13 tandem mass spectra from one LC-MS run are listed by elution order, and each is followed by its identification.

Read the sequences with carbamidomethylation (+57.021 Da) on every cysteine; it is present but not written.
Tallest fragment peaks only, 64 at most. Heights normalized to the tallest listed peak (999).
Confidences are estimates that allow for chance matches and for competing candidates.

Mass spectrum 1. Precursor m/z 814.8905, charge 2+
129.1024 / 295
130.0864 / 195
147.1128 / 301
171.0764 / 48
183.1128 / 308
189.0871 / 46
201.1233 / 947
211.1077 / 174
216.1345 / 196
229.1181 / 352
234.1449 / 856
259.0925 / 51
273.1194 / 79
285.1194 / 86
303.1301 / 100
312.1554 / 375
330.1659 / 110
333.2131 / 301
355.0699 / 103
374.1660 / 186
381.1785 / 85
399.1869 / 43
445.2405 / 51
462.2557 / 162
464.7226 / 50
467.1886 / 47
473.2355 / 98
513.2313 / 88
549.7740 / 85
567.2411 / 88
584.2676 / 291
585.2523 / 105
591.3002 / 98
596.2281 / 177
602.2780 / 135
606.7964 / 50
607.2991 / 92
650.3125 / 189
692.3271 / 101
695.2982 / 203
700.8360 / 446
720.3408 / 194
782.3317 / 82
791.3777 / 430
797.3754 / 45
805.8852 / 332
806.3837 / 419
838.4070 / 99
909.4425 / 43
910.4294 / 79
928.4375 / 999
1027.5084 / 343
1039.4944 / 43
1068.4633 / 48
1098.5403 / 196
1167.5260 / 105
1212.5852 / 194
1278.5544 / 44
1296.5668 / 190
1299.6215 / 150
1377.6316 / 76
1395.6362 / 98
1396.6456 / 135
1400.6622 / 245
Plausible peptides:
1. EVTSNAVHAEEEVSK | 99%
Fragment annotation: 147.1128 y(1), 234.1449 y(2), 333.2131 y(3), 462.2557 y(4), 591.3002 y(5), 720.3408 y(6), 791.3777 y(7), 928.4375 y(8), 464.7226 y(8)^2+, 1027.5084 y(9), 1098.5403 y(10), 549.7740 y(10)^2+, 1212.5852 y(11), 606.7964 y(11)^2+, 1299.6215 y(12), 650.3125 y(12)^2+, 1400.6622 y(13), 700.8360 y(13)^2+, 229.1181 b(2), 330.1659 b(3), 602.2780 b(6), 838.4070 b(8), 909.4425 b(9), 1167.5260 b(11), 584.2676 b(11)^2+, 1296.5668 b(12), 1395.6362 b(13), 129.1024 y(1)-18, 130.0864 y(1)-17, 216.1345 y(2)-18, 910.4294 y(8)-18, 692.3271 y(13)-17^2+, 211.1077 b(2)-18, 312.1554 b(3)-18, 399.1869 b(4)-18, 513.2313 b(5)-18, 585.2523 b(6)-17, 1278.5544 b(12)-18, 1377.6316 b(13)-18, 201.1233 a(2), 805.8852 precursor-18^2+, 806.3837 precursor-17^2+, 171.0764 internal TS-18, 189.0871 internal TS, 259.0925 internal EE, 273.1194 internal SNA, 285.1194 internal TSN-18, 303.1301 internal TSN, 374.1660 internal TSNA, 467.1886 internal HAEE, 1396.6456 b(13) 13C

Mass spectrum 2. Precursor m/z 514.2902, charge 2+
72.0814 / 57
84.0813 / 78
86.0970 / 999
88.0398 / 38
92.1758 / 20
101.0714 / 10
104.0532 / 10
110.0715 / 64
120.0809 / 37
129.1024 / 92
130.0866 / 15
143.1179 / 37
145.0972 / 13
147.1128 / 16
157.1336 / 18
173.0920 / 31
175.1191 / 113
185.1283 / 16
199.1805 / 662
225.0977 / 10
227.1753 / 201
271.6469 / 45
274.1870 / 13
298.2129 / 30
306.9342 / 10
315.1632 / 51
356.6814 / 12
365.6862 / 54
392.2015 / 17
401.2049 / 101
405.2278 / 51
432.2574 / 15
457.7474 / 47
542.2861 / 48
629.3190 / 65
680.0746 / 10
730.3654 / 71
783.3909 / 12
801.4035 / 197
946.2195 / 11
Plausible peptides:
1. LIATSHMVR | 99%
Fragment annotation: 175.1191 y(1), 274.1870 y(2), 405.2278 y(3), 542.2861 y(4), 271.6469 y(4)^2+, 629.3190 y(5), 315.1632 y(5)^2+, 730.3654 y(6), 365.6862 y(6)^2+, 801.4035 y(7), 401.2049 y(7)^2+, 457.7474 y(8)^2+, 227.1753 b(2), 298.2129 b(3), 356.6814 y(6)-18^2+, 783.3909 y(7)-18, 392.2015 y(7)-18^2+, 199.1805 a(2), 145.0972 internal AT-28, 157.1336 internal IA-28, 173.0920 internal AT, 185.1283 internal IA, 225.0977 internal SH, 72.0814 imm V, 86.0970 imm L/I, 104.0532 imm M, 110.0715 imm H

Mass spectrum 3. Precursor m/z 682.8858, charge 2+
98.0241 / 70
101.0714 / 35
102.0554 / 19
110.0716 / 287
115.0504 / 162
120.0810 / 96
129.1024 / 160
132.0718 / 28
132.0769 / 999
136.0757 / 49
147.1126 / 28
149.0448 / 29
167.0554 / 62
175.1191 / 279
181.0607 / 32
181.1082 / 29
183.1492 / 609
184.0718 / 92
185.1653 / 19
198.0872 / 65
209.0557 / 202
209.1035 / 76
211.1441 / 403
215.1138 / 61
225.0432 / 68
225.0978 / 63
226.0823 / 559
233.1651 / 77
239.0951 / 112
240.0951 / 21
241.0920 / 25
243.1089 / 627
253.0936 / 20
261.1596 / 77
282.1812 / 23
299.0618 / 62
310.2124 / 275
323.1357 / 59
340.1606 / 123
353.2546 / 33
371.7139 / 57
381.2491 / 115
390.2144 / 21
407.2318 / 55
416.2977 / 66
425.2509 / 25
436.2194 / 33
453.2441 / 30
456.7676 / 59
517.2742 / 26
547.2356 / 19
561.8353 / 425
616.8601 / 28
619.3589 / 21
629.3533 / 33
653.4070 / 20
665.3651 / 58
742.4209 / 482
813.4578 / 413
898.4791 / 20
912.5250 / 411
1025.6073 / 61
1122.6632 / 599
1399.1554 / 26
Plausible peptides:
1. NQPIVAPNDIKR | 99%
Fragment annotation: 175.1191 y(1), 416.2977 y(3), 742.4209 y(6), 371.7139 y(6)^2+, 813.4578 y(7), 407.2318 y(7)^2+, 912.5250 y(8), 456.7676 y(8)^2+, 1025.6073 y(9), 1122.6632 y(10), 561.8353 y(10)^2+, 243.1089 b(2), 340.1606 b(3), 453.2441 b(4), 616.8601 y(11)-18^2+, 225.0978 b(2)-18, 226.0823 b(2)-17, 323.1357 b(3)-17, 436.2194 b(4)-17, 215.1138 a(2), 425.2509 a(4), 183.1492 internal PI-28, 211.1441 internal PI, 310.2124 internal PIV, 381.2491 internal PIVA, 101.0714 imm Q

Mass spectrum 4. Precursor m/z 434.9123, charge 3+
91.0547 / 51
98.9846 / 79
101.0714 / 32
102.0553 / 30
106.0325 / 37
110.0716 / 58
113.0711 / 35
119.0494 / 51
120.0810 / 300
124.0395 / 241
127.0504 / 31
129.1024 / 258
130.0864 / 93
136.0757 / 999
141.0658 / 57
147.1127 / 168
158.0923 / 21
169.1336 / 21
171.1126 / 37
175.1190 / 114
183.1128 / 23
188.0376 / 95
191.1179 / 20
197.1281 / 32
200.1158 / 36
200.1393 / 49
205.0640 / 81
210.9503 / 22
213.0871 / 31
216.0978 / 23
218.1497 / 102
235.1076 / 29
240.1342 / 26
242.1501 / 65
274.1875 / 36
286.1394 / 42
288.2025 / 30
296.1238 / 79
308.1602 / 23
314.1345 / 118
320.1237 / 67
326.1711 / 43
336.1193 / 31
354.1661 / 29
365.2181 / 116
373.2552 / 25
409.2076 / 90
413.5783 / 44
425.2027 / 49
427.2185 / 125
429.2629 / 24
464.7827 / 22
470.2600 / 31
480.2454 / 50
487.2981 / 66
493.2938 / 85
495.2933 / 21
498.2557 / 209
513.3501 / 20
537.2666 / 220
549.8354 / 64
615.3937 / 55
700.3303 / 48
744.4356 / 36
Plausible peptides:
1. GM(ox)LGALEKNVVR | 90%
Fragment annotation: 175.1190 y(1), 274.1875 y(2), 373.2552 y(3), 487.2981 y(4), 615.3937 y(5), 744.4356 y(6), 429.2629 y(7)^2+, 464.7827 y(8)^2+, 493.2938 y(9)^2+, 549.8354 y(10)^2+, 205.0640 b(2), 158.0923 y(1)-17, 141.0658 b(2)-64, 495.2933 b(6)-64, 413.5783 precursor-64^3+, 102.0553 imm E

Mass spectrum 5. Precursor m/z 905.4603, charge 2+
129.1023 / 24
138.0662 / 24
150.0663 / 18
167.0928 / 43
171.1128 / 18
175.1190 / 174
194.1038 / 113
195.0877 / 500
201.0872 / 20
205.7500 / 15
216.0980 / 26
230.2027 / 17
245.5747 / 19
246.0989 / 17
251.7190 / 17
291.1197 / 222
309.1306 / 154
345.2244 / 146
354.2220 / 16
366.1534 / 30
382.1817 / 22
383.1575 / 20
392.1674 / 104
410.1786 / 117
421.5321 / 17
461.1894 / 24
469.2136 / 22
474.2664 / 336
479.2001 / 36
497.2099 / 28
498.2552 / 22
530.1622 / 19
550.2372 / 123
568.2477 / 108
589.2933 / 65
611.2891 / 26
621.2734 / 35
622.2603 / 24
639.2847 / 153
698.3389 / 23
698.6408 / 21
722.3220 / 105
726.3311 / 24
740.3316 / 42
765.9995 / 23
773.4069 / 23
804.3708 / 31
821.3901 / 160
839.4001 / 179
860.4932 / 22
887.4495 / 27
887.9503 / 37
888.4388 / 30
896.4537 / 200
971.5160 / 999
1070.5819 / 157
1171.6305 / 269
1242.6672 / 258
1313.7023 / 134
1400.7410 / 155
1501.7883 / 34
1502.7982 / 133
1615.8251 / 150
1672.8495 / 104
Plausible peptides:
1. HGNTSAATVPTALDEAVR | 99%
Fragment annotation: 175.1190 y(1), 345.2244 y(3), 474.2664 y(4), 589.2933 y(5), 971.5160 y(9), 1070.5819 y(10), 1171.6305 y(11), 1242.6672 y(12), 1313.7023 y(13), 1400.7410 y(14), 1501.7883 y(15), 1615.8251 y(16), 1672.8495 y(17), 195.0877 b(2), 309.1306 b(3), 410.1786 b(4), 497.2099 b(5), 568.2477 b(6), 639.2847 b(7), 740.3316 b(8), 839.4001 b(9), 291.1197 b(3)-18, 392.1674 b(4)-18, 479.2001 b(5)-18, 550.2372 b(6)-18, 621.2734 b(7)-18, 622.2603 b(7)-17, 722.3220 b(8)-18, 821.3901 b(9)-18, 167.0928 a(2), 382.1817 a(4), 469.2136 a(5), 611.2891 a(7), 896.4537 precursor-18^2+, 171.1128 internal AV, 201.0872 internal EA, 216.0980 internal NT, 498.2552 internal PTALD

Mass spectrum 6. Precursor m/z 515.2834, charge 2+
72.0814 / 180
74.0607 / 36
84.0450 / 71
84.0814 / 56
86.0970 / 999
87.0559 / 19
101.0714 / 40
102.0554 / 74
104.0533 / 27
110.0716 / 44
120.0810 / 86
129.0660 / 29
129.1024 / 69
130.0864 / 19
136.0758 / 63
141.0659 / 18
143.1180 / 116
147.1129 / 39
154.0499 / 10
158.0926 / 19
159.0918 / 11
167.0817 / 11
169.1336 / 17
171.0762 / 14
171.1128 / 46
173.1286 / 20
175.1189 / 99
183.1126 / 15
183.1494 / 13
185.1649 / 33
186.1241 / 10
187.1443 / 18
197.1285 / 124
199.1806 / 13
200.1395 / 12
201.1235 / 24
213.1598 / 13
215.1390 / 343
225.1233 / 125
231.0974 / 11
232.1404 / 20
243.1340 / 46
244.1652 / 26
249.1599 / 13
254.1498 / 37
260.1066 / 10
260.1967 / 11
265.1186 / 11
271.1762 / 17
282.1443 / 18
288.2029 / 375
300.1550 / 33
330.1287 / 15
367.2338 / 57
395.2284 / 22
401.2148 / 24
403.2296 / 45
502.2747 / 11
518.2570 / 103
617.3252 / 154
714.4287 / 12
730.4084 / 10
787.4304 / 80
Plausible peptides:
1. ELGLVDDIR | 99%
Fragment annotation: 175.1189 y(1), 288.2029 y(2), 403.2296 y(3), 518.2570 y(4), 617.3252 y(5), 730.4084 y(6), 787.4304 y(7), 243.1340 b(2), 300.1550 b(3), 158.0926 y(1)-17, 271.1762 y(2)-17, 225.1233 b(2)-18, 282.1443 b(3)-18, 395.2284 b(4)-18, 102.0554 a(1), 215.1390 a(2), 143.1180 internal LG-28, 171.1128 internal LG, 185.1649 internal LV-28, 213.1598 internal LV, 330.1287 internal VDD, 72.0814 imm V, 84.0450 imm E-18, 86.0970 imm L/I

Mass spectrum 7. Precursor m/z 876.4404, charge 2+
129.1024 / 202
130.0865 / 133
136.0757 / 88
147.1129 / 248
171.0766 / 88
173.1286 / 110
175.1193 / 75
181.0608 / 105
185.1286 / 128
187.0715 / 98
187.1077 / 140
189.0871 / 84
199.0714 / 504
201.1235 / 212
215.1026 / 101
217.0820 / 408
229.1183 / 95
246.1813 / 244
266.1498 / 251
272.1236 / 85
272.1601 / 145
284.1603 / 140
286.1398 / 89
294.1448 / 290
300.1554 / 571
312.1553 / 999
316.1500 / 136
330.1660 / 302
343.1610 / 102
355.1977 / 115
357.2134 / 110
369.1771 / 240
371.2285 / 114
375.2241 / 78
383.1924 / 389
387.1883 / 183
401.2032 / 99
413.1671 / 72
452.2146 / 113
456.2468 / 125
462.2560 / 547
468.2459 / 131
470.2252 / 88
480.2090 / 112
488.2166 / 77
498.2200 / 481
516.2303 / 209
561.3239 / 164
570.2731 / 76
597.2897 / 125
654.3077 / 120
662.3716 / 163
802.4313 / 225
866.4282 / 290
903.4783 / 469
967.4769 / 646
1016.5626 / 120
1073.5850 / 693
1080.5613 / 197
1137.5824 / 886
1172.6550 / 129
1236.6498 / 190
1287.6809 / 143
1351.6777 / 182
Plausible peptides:
1. ESLADVGITGM(ox)TVSEVK | 99%
Fragment annotation: 147.1129 y(1), 246.1813 y(2), 375.2241 y(3), 462.2560 y(4), 561.3239 y(5), 662.3716 y(6), 866.4282 y(8), 967.4769 y(9), 1080.5613 y(10), 1137.5824 y(11), 1236.6498 y(12), 1351.6777 y(13), 217.0820 b(2), 330.1660 b(3), 401.2032 b(4), 516.2303 b(5), 129.1024 y(1)-18, 130.0865 y(1)-17, 357.2134 y(3)-18, 802.4313 y(8)-64, 903.4783 y(9)-64, 1016.5626 y(10)-64, 1073.5850 y(11)-64, 1172.6550 y(12)-64, 1287.6809 y(13)-64, 199.0714 b(2)-18, 312.1553 b(3)-18, 383.1924 b(4)-18, 498.2200 b(5)-18, 597.2897 b(6)-18, 654.3077 b(7)-18, 189.0871 a(2), 173.1286 internal SL-28, 185.1286 internal LA, 187.0715 internal AD, 187.1077 internal VS, 201.1235 internal SL, 215.1026 internal DV, 229.1183 internal EV, 272.1236 internal DVG, 272.1601 internal SLA, 286.1398 internal ADV, 300.1554 internal LAD, 316.1500 internal VSE, 343.1610 internal ADVG, 371.2285 internal VGIT, 387.1883 internal SLAD

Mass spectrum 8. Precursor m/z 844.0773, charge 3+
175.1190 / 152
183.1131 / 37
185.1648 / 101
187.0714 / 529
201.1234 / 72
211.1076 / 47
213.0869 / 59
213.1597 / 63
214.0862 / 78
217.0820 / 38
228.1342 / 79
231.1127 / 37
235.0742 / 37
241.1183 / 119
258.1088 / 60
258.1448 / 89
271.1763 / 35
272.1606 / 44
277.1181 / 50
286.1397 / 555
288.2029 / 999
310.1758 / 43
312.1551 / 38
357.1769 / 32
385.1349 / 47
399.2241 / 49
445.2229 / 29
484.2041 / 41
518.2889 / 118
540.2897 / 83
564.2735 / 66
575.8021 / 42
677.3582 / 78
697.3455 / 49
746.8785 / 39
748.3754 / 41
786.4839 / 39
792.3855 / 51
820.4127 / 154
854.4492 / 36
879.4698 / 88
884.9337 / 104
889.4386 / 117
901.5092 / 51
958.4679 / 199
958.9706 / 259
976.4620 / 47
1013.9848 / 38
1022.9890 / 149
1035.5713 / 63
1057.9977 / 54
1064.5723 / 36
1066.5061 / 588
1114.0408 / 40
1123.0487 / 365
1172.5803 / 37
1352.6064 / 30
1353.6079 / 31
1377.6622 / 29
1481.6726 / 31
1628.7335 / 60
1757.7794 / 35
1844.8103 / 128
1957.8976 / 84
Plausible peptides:
1. DAVLSEFEFVNEDRPLEHDLR | 99%
Fragment annotation: 175.1190 y(1), 288.2029 y(2), 540.2897 y(4), 879.4698 y(7), 1035.5713 y(8), 518.2889 y(8)^2+, 575.8021 y(9)^2+, 697.3455 y(11)^2+, 746.8785 y(12)^2+, 820.4127 y(13)^2+, 884.9337 y(14)^2+, 958.4679 y(15)^2+, 1022.9890 y(16)^2+, 1066.5061 y(17)^2+, 1123.0487 y(18)^2+, 1172.5803 y(19)^2+, 187.0714 b(2), 286.1397 b(3), 399.2241 b(4), 271.1763 y(2)-17, 1013.9848 y(16)-18^2+, 1057.9977 y(17)-17^2+, 1114.0408 y(18)-18^2+, 258.1448 a(3), 183.1131 internal LS-18, 185.1648 internal VL-28, 201.1234 internal LS, 213.1597 internal VL, 217.0820 internal SE, 277.1181 internal EF, 958.9706 y(15)^2+ 13C

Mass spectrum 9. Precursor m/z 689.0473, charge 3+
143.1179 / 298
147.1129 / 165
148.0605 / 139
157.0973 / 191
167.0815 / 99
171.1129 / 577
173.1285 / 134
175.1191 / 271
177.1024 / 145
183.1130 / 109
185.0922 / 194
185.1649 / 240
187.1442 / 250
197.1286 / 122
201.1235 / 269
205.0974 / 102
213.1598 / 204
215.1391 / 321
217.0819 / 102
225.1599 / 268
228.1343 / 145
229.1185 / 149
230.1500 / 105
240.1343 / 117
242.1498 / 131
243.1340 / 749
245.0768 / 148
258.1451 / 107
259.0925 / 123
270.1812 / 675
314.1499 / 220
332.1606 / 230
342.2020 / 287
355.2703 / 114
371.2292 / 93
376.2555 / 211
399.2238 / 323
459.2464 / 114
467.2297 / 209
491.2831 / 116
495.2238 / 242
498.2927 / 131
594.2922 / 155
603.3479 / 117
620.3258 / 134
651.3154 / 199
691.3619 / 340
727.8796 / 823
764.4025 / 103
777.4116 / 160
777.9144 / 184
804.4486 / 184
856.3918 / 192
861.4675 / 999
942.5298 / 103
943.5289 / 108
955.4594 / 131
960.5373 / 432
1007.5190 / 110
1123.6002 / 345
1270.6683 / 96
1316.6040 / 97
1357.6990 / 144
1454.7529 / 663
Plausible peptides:
1. IGVLEVPSFYVGLAEDTKK | 99%
Fragment annotation: 147.1129 y(1), 376.2555 y(3), 491.2831 y(4), 620.3258 y(5), 691.3619 y(6), 804.4486 y(7), 861.4675 y(8), 960.5373 y(9), 1123.6002 y(10), 1270.6683 y(11), 1357.6990 y(12), 1454.7529 y(13), 727.8796 y(13)^2+, 777.4116 y(14)^2+, 171.1129 b(2), 270.1812 b(3), 942.5298 b(9), 143.1179 a(2), 157.0973 internal GV, 167.0815 internal PS-18, 185.0922 internal PS, 185.1649 internal VL-28, 197.1286 internal VP, 201.1235 internal EV-28, 213.1598 internal VL, 215.1391 internal LE-28, 217.0819 internal DT, 229.1185 internal EV, 230.1500 internal TK, 242.1498 internal GLA, 243.1340 internal LE, 245.0768 internal ED, 314.1499 internal PSF-18, 332.1606 internal PSF, 342.2020 internal VLE, 399.2238 internal GVLE, 467.2297 internal FYVG, 495.2238 internal PSFY, 594.2922 internal PSFYV, 651.3154 internal PSFYVG, 777.9144 y(14)^2+ 13C, 943.5289 b(9) 13C

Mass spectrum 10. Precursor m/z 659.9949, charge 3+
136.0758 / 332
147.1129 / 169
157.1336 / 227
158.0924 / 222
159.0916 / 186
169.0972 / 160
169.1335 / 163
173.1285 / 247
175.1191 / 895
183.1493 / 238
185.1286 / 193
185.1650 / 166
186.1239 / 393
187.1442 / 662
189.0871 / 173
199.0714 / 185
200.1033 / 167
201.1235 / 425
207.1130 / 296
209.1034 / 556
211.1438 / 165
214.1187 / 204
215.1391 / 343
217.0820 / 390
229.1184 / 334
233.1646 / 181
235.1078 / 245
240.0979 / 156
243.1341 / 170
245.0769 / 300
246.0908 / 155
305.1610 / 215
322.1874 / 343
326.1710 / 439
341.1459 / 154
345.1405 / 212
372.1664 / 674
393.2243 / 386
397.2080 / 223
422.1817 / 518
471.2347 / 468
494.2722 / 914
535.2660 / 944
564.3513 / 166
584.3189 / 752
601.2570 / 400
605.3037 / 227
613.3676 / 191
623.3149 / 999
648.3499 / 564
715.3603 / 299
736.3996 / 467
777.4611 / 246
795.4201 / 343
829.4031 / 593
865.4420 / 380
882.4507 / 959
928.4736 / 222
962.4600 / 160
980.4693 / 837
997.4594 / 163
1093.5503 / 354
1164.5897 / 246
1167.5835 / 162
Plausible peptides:
1. DDKNQPLDAVSFILSCR | 99%
Fragment annotation: 175.1191 y(1), 422.1817 y(3), 535.2660 y(4), 648.3499 y(5), 795.4201 y(6), 882.4507 y(7), 1167.5835 y(10), 601.2570 b(5), 997.4594 b(9), 158.0924 y(1)-17, 341.1459 b(3)-18, 326.1710 internal PLD, 397.2080 internal PLDA

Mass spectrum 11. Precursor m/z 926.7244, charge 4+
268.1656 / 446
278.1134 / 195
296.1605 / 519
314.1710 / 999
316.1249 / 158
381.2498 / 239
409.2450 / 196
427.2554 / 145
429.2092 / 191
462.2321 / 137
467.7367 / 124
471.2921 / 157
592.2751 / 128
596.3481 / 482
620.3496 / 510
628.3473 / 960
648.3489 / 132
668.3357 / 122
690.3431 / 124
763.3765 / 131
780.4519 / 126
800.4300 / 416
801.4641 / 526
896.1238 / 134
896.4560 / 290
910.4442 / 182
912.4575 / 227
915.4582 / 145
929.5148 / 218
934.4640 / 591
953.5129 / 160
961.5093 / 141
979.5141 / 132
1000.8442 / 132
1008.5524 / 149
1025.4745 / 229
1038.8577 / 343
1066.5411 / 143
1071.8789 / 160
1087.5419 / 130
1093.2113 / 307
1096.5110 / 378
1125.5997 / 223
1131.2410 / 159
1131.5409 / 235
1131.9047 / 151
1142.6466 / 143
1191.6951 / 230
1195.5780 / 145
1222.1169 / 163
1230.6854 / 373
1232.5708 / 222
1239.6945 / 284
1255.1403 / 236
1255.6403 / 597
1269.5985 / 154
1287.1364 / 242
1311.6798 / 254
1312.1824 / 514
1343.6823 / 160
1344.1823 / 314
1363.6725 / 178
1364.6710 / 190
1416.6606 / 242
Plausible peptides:
1. ELALYNSNIIM(ox)EYLDERFPHPPLMPVYPVAR | 90%
Fragment annotation: 801.4641 y(7), 1142.6466 y(10), 1239.6945 y(11), 620.3496 y(11)^2+, 953.5129 y(16)^2+, 1287.1364 y(21)^2+, 1343.6823 y(22)^2+, 896.1238 y(22)^3+, 1038.8577 y(26)^3+, 1093.2113 y(27)^3+, 314.1710 b(3), 427.2554 b(4), 1255.1403 y(21)-64^2+, 1311.6798 y(22)-64^2+, 296.1605 b(3)-18, 409.2450 b(4)-18, 268.1656 internal PVA, 316.1249 internal NSN, 429.2092 internal NSNI, 462.2321 internal ALYN, 896.4560 y(22)^3+ 13C, 1255.6403 y(21)-64^2+ 13C, 1312.1824 y(22)-64^2+ 13C, 1344.1823 y(22)^2+ 13C

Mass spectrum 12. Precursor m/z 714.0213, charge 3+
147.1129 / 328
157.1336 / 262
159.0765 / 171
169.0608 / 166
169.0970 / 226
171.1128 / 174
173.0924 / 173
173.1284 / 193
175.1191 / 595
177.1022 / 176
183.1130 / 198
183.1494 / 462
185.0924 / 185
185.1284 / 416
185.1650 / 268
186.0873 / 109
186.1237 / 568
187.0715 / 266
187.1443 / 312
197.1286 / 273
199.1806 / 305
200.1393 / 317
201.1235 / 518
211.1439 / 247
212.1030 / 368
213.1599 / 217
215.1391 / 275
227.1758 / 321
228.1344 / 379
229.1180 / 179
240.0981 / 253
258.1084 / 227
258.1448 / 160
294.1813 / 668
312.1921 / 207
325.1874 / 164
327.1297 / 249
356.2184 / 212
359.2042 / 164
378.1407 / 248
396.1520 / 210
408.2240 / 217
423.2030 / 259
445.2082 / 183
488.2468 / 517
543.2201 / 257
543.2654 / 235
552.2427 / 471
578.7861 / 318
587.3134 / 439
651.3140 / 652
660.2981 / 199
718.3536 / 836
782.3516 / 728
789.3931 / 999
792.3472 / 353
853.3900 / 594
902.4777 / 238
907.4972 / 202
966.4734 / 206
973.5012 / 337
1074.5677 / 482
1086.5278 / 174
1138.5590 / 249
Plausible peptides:
1. EGASSFVNPLTALAMVETM(ox)R | 99%
Fragment annotation: 175.1191 y(1), 423.2030 y(3), 212.1030 y(3)^2+, 552.2427 y(4), 651.3140 y(5), 782.3516 y(6), 853.3900 y(7), 966.4734 y(8), 1138.5590 y(10), 187.0715 b(2), 258.1084 b(3), 792.3472 b(8), 359.2042 y(3)-64, 488.2468 y(4)-64, 587.3134 y(5)-64, 718.3536 y(6)-64, 789.3931 y(7)-64, 902.4777 y(8)-64, 1074.5677 y(10)-64, 169.0608 b(2)-18, 240.0981 b(3)-18, 327.1297 b(4)-18, 660.2981 b(7)-18, 159.0765 a(2), 294.1813 internal PLT-18, 312.1921 internal PLT, 325.1874 internal NPL

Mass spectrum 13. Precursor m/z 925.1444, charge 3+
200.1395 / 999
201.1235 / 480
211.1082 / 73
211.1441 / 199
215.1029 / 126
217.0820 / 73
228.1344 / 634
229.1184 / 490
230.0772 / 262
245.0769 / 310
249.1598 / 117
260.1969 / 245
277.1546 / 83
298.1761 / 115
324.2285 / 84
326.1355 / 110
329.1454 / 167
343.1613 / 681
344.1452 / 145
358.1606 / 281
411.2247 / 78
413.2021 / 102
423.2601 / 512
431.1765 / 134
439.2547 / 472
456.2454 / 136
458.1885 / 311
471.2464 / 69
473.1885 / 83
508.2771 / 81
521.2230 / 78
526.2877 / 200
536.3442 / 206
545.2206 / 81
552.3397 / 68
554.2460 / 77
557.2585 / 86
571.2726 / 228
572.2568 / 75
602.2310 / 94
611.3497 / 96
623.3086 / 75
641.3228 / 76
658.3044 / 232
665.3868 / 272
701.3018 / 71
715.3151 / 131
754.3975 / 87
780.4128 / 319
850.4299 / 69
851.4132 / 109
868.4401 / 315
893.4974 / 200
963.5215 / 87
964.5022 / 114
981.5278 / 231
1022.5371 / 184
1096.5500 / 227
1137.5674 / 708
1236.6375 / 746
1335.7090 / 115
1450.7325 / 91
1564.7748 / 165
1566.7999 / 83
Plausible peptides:
1. NIDLDSPLIDINDVVDELDELYLK | 99%
Fragment annotation: 260.1969 y(2), 423.2601 y(3), 536.3442 y(4), 665.3868 y(5), 780.4128 y(6), 893.4974 y(7), 1022.5371 y(8), 1137.5674 y(9), 1236.6375 y(10), 1335.7090 y(11), 1450.7325 y(12), 1564.7748 y(13), 228.1344 b(2), 343.1613 b(3), 456.2454 b(4), 571.2726 b(5), 658.3044 b(6), 868.4401 b(8), 981.5278 b(9), 1096.5500 b(10), 211.1082 b(2)-17, 326.1355 b(3)-17, 554.2460 b(5)-17, 850.4299 b(8)-18, 851.4132 b(8)-17, 963.5215 b(9)-18, 964.5022 b(9)-17, 200.1395 a(2), 201.1235 internal ID-28, 211.1441 internal PL, 215.1029 internal DV, 217.0820 internal DE-28, 229.1184 internal ID, 230.0772 internal ND, 245.0769 internal DE, 249.1598 internal LY-28, 277.1546 internal LY, 298.1761 internal SPL, 324.2285 internal PLI, 329.1454 internal NDV, 344.1452 internal DLD, 358.1606 internal DEL, 413.2021 internal LDSP, 431.1765 internal DLDS, 439.2547 internal PLID, 458.1885 internal DIND, 471.2464 internal LDEL, 473.1885 internal DELD, 521.2230 internal DELY, 552.3397 internal PLIDI

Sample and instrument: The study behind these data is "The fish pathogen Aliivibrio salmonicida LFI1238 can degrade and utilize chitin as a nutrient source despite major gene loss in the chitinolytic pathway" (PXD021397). Biological source: Aliivibrio salmonicida LFI1238. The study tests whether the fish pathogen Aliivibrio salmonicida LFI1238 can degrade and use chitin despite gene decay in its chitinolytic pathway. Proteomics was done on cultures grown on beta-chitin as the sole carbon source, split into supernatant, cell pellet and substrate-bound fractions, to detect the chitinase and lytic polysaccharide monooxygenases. The sample: strain: LFI1238; medium: minimal medium with 1% beta-chitin as sole carbon source; time: mid-exponential phase. Enzyme: trypsin. Instrument: Q Exactive, HCD.